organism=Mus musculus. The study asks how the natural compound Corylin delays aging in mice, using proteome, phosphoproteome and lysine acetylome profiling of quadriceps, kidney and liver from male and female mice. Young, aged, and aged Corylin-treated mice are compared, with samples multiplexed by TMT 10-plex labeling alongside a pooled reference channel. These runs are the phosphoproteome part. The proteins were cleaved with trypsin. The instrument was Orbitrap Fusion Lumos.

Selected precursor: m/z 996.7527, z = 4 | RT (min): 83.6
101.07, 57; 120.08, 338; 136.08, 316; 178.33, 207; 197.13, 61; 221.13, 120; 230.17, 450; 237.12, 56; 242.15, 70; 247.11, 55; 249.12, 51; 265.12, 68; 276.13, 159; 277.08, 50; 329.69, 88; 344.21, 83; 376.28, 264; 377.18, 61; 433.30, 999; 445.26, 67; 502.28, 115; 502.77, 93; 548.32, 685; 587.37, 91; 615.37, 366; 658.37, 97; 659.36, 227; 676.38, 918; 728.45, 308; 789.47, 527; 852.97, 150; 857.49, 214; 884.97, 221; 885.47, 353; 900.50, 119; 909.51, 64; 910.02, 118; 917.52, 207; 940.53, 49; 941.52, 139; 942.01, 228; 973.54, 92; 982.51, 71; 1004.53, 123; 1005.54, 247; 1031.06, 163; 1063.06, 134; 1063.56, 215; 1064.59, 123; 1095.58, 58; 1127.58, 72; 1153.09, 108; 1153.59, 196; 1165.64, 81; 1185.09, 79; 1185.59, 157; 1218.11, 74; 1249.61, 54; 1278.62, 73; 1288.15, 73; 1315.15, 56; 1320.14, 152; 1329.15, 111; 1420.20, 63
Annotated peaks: y1 (376.28), y2 (433.30), y3 (548.32), y4 (676.38), y5 (789.47), y6 (917.52), y7 (1064.59), y8 (1165.64), b1 (344.21), b2 (445.26), b3 (502.28), b4 (615.37), b5 (728.45), b6 (857.49), b7 (1004.53), b11++ (884.97), b12++ (941.52), b13++ (1005.54), b14++ (1063.06), b15++ (1127.58), b16++ (1185.09), b17++ (1249.61), y4-H2O (658.37), y4-NH3 (659.36), y4-H2O++ (329.69), y6-NH3 (900.50), b7-CH4SO (940.53), b19-NH3++ (1320.14), a4 (587.37), int(TF-CO) (221.13), int(TY-CO) (237.12), int(LQ) (242.15), int(TY-H2O) (247.11), int(TF) (249.12), int(TY) (265.12), int(FQ) (276.13), int(EM[Oxidation]) (277.08), int(TFQ) (377.18), imm. Q (101.07), imm. F (120.08), imm. Y (136.08), tag ion (230.17), b11++ iso1 (885.47), b12++ iso1 (942.01), b14++ iso1 (1063.56), b16++ iso1 (1185.59)
Putative peptide: [TMT6plex]-NTGIIEM[Oxidation]FMEK[TMT6plex]LQDEDEGTYTFQIQDGK[TMT6plex] (very strong, 99%)
Chemical formula: C166[13C]12H278N37[15N]3O58S2 | Theoretical neutral mass: 3982.9789 Da | Protein: Myomesin-1 (Myom1, Q62234) | Location: 1279-1306